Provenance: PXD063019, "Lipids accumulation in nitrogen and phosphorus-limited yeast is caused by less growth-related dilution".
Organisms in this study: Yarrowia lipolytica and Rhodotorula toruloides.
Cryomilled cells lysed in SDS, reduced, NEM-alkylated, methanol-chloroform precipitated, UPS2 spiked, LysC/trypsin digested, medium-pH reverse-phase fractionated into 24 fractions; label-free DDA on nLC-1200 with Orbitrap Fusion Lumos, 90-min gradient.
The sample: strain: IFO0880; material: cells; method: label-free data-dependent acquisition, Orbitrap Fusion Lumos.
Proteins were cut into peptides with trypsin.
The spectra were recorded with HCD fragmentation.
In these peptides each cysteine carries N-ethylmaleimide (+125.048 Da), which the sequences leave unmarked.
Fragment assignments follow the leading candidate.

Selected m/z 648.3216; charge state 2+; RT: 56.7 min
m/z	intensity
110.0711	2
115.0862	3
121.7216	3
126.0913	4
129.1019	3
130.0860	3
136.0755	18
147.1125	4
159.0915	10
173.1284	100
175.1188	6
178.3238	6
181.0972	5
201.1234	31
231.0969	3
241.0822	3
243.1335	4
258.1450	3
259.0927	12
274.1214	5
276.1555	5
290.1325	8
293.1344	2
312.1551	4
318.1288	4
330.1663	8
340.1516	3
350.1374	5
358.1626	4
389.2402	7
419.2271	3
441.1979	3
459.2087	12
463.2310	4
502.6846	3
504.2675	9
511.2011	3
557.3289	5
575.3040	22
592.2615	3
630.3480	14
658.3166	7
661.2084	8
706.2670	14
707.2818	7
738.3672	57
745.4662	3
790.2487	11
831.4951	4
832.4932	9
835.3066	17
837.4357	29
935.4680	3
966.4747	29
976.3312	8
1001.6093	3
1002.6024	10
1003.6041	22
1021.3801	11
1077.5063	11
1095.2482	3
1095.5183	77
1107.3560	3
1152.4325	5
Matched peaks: 147.1125 y1 +K | 276.1555 y2 +E | 389.2402 y3 +I | 504.2675 y4 +D | 575.3040 y5 +A | 738.3672 y6 +Y | 837.4357 y7 +V | 966.4747 y8 +E | 1095.5183 y9 +E | 201.1234 b2 +SI | 330.1663 b3 +E | 459.2087 b4 +E | 129.1019 y1-18 | 130.0860 y1-17 | 258.1450 y2-18 | 1077.5063 y9-18 | 312.1551 b3-18 | 441.1979 b4-18 | 173.1284 a2 | 231.0969 internal EE-28 | 241.0822 internal EE-18 | 243.1335 internal IE | 259.0927 internal EE | 340.1516 internal EEV-18 | 350.1374 internal YAD | 358.1626 internal EEV | 136.0755 Y immonium
Best candidate: SIEEVYADIEK 99%
PTMs: none
Molecular formula: C57H90N12O22
Calculated monoisotopic mass: 1294.6293 Da
Error: -0.5 ppm
Matched intensity: 66%
Bonds covered: 9 of 10
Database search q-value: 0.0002